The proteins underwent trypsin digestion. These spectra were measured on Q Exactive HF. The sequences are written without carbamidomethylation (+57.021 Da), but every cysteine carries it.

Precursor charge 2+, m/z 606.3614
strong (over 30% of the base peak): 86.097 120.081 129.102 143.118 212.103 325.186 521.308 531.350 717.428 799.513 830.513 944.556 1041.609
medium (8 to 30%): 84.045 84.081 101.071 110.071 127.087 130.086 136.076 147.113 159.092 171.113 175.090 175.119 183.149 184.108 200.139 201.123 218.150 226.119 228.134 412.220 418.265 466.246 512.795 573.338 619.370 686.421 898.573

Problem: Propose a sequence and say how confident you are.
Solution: AVPNLWLSIAK
ID confidence: 99%
Runners-up: none in contention

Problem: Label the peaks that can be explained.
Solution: imm. K-NH3 84.081; imm. L/I 86.097; y1-H2O 129.102; y1-NH3 130.086; a2 143.118; y1 147.113; imm. W 159.092; b2 171.113; internal PN-CO 184.108; y2-H2O 200.139; y2-NH3 201.123; internal PN 212.103; y2 218.150; internal NL 228.134; internal PNL 325.186; y4 418.265; y9-NH3 2+ 512.795; y9 2+ 521.308; y5 531.350; y6 717.428; y7 830.513; y8 944.556; y9 1041.609

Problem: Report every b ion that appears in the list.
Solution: b2.

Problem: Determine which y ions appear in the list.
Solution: y1, y2, y4, y5, y6, y7, y8 and y9.